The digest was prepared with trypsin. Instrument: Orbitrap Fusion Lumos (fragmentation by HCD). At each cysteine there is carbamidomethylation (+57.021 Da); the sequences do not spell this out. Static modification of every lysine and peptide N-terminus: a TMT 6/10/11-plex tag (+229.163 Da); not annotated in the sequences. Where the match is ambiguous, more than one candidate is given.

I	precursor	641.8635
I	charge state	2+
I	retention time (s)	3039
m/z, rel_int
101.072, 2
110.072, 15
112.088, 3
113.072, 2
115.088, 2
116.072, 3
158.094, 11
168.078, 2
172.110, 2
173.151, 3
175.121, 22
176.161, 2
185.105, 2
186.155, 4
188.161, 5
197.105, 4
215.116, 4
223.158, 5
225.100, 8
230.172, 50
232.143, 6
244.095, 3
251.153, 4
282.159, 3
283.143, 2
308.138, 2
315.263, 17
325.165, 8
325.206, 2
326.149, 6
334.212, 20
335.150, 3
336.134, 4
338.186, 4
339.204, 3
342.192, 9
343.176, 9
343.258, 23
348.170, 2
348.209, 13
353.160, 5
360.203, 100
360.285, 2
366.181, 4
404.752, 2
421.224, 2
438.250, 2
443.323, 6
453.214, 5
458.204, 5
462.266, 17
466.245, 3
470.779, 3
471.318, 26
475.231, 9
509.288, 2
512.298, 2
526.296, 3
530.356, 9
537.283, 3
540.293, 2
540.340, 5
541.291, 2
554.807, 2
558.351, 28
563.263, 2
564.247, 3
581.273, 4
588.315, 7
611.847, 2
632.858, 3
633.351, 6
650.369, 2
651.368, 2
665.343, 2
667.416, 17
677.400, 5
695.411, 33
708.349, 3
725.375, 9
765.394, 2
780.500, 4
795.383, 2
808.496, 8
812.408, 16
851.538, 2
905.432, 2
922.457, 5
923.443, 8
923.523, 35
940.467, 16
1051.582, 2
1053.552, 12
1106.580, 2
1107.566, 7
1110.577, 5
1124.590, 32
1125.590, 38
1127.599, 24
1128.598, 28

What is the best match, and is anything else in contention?
LQSHIDQGR
Posterior probability: 99%

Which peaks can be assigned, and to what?
imm. Q = 101.07, imm. H = 110.07, imm. R-NH3 = 112.09, y1-NH3 = 158.09, y1 = 175.12, internal-SH-CO = 197.11, y2-NH3 = 215.12, internal-HI-CO = 223.16, internal-SH = 225.10, tag ion = 230.17, y2 = 232.14, internal-DQ = 244.10, internal-HI = 251.15, a1 = 315.26, internal-QSH-H2O = 335.15, internal-SHI = 338.19, b4-H2O 2+ = 339.20, y3-H2O = 342.19, y3-NH3 = 343.18, b1 = 343.26, b4 2+ = 348.21, internal-QSH = 353.16, y3 = 360.20, internal-HID = 366.18, b5 2+ = 404.75, a2 = 443.32, internal-SHID = 453.21, y4-NH3 = 458.20, b6 2+ = 462.27, internal-QSHI = 466.25, b2 = 471.32, y4 = 475.23, b7 2+ = 526.30, a3 = 530.36, b3-H2O = 540.34, b8 2+ = 554.81, b3 = 558.35, y5 = 588.32, prec-H2O 2+ = 632.86, prec-NH3 2+ = 633.35, a4 = 667.42, b4-H2O = 677.40, b4 = 695.41, y6-NH3 = 708.35, y6 = 725.38, a5 = 780.50, y7-NH3 = 795.38, b5 = 808.50, y7 = 812.41, y8-H2O = 922.46, y8-NH3 = 923.44, b6 = 923.52, y8 = 940.47, b7 = 1051.58

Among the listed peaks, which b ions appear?
b1, b2, b3, b4, b5, b6, b7 and b8.

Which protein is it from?
YicC family protein (Dhaf_3896, B8FSC4), residues 223 to 231.